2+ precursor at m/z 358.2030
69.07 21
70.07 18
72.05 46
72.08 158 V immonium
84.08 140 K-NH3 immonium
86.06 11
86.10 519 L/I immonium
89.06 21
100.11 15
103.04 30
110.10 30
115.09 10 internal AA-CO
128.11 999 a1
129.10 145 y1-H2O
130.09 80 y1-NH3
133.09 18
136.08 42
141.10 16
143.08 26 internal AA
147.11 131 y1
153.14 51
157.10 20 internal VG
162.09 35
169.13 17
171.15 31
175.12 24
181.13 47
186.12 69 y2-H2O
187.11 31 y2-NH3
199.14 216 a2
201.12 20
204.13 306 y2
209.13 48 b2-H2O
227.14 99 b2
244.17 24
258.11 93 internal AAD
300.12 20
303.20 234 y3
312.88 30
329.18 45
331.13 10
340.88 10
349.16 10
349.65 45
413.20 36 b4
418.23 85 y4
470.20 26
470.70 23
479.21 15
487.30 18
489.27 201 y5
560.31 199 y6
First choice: [Acetyl]-LAADVGK, 0.90
PTMs: acetylation on the N-terminus
Calculated mass: 714.3912 Da
Intensity explained: 83%
Bond coverage: 6 of 6
Neutral mass: 714.391 Da

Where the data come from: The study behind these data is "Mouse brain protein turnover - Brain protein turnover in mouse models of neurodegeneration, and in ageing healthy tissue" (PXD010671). The sample material stems from Mus musculus. Recorded for this sample: medium: heavy lysine (13C6-lysine) diet. Protease used: trypsin. Mass spectrometer: Q Exactive. Fragmentation method: HCD.